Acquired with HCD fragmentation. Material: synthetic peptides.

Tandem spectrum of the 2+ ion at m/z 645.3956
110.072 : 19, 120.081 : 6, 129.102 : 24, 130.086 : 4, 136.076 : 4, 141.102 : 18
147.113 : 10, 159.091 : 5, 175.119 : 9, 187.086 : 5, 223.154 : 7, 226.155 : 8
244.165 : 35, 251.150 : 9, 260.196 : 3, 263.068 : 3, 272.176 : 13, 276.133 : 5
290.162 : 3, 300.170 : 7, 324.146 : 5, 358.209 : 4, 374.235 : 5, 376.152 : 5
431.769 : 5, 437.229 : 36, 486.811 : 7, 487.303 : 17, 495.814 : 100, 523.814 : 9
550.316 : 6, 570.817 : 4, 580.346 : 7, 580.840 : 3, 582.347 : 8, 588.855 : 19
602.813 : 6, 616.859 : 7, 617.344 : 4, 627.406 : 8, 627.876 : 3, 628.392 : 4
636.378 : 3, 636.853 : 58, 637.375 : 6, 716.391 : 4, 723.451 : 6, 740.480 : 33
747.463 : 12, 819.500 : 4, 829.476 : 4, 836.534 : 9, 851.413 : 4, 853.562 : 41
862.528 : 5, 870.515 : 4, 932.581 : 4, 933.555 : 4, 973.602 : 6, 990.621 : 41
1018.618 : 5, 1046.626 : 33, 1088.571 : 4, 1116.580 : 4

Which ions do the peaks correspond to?
* 147.113 = y1+
* 244.165 = y2+
* 358.209 = y3+
* 740.480 = y6+
* 853.562 = y7+
* 990.621 = y8+
* 495.814 = y8++
* 588.855 = y9++
* 300.170 = b2+
* 437.229 = b3+
* 550.316 = b4+
* 819.500 = b6+
* 932.581 = b7+
* 1046.626 = b8+
* 523.814 = b8++
* 129.102 = y1-H2O+
* 130.086 = y1-NH3+
* 226.155 = y2-H2O+
* 723.451 = y6-NH3+
* 836.534 = y7-NH3+
* 973.602 = y8-NH3+
* 487.303 = y8-NH3++
* 580.346 = y9-NH3++
* 272.176 = a2+
* 223.154 = HL-CO internal
* 251.150 = HL internal
* 324.146 = WH internal
* 110.072 = imm H
* 159.091 = imm W

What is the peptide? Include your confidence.
* LWHLLRLNPK, 99%